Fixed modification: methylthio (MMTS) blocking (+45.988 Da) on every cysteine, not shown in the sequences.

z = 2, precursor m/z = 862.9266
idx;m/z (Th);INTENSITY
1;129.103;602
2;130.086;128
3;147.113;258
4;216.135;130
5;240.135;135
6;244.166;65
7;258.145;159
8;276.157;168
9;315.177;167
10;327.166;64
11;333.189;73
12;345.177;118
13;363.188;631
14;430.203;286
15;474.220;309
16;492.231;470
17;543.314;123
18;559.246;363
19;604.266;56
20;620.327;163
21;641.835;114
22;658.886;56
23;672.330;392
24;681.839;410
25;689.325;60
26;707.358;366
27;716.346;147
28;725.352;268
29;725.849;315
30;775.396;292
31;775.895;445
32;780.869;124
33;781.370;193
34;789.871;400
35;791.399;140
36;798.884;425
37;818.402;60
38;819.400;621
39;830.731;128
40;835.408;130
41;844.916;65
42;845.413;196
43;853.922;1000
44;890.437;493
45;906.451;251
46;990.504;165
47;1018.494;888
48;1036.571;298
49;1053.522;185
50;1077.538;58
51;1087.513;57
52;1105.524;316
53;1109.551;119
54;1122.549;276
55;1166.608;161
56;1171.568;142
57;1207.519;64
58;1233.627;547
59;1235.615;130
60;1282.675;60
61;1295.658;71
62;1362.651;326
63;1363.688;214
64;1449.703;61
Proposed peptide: ASRDEIFAQSKESEK
Estimated probability: 0.99
Lower-ranked matches: nothing close
Modifications: none | Elemental formula: C72H117N21O28 | Monoisotopic mass: 1723.8377 Da | Bond coverage: 12 of 14 | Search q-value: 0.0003
Peak identities: 853.922 parent-H2O++, 1018.494 b9, 363.188 y3, 819.400 b7, 129.103 y1-H2O, 1233.627 b11, 890.437 b8, 492.231 y4, 681.839 b12++, 789.871 b14++, 672.330 b6, 707.358 y6, 559.246 b5, 1362.651 b12, 1105.524 b10, 725.849 b13++ isotope, 474.220 y4-H2O, 430.203 b4, 725.352 b13++, 147.113 y1, 906.451 y8, 781.370 b14-NH3++, 1053.522 y9, 276.157 y2, 315.177 b3, 990.504 a9, 620.327 y5, 1166.608 y10, 258.145 y2-H2O, 716.346 b13-H2O++, 835.408 y7, 216.135 internal SK, 130.086 y1-NH3, 780.869 b14-H2O++, 345.177 y3-H2O, 1295.658 y11, 1449.703 b13, 1077.538 a10, 1087.513 b10-H2O

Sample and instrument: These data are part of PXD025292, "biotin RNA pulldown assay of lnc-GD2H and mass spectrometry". Sample origin: Mus musculus. The proteins underwent trypsin digestion. Measured on Q Exactive.